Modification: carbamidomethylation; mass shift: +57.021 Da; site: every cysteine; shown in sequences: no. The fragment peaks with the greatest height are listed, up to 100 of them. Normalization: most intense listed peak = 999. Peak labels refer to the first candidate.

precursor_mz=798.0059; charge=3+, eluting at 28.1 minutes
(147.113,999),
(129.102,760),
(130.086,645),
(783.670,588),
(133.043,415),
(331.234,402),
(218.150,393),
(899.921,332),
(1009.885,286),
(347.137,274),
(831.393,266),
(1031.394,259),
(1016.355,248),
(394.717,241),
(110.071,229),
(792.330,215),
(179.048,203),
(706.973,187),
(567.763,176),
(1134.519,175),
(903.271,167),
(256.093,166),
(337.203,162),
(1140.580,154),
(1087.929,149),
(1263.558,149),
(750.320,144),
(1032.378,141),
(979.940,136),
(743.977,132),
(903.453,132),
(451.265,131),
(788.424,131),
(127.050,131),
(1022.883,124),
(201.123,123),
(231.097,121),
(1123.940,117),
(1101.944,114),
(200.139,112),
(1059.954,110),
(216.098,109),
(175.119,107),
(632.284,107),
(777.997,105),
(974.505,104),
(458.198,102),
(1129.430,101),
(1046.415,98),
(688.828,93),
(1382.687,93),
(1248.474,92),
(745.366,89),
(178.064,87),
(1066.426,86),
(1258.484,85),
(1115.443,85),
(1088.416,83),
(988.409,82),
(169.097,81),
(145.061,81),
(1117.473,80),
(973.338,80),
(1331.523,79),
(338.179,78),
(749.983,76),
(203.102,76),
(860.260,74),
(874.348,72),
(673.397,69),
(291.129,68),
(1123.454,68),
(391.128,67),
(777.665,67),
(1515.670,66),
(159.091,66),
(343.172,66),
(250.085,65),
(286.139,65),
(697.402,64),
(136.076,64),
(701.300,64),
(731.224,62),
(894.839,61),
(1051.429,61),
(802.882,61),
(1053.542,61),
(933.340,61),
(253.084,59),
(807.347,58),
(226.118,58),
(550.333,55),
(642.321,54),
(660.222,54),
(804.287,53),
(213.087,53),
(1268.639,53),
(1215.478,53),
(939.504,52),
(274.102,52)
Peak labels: 147.113: y1, 129.102: y1-H2O, 130.086: y1-NH3, 133.043: immonium C(cam), 331.234: y3, 218.150: y2, 899.921: y16^2+, 831.393: y15^2+, 1031.394: b17^2+, 1016.355: b8, 394.717: y7^2+, 110.071: immonium H, 792.330: prec-NH3^3+, 706.973: y18^3+, 567.763: y10^2+, 1134.519: y10, 903.271: b7, 256.093: b2-H2O, 337.203: y6^2+, 1087.929: b18^2+, 1263.558: y11, 750.320: y19^3+ 13C, 979.940: y17^2+, 903.453: y8, 788.424: y7, 1022.883: b17-NH3^2+, 201.123: y2-NH3, 200.139: y2-H2O, 1059.954: y18^2+, 632.284: y11^2+, 458.198: internal-ADDR, 1129.430: b9, 688.828: y12^2+, 745.366: y13^2+, 1258.484: b10, 145.061: b1, 749.983: y19^3+, 673.397: y6, 1123.454: b19^2+, 343.172: internal-DRA, 286.139: internal-GDL, 731.224: b5, 802.882: y14^2+, 274.102: b2
Best hit: [Carbamyl]-TECCHGDLLECADDRADLAK
P(correct): 99%
Close rivals: none found
Modifications: carbamylation on the N-terminus | Chemical formula: C93H150N30O38S3 | Calculated monoisotopic mass: 2390.9889 Da | Matched intensity: 62% | Cleavages seen: 16 of 19 | From protein: Albumin (ALB, P02768) | Taxon: Homo sapiens | Measured neutral mass: 2390.996 Da

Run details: Sample organism: Homo sapiens. Peptides were fragmented with HCD.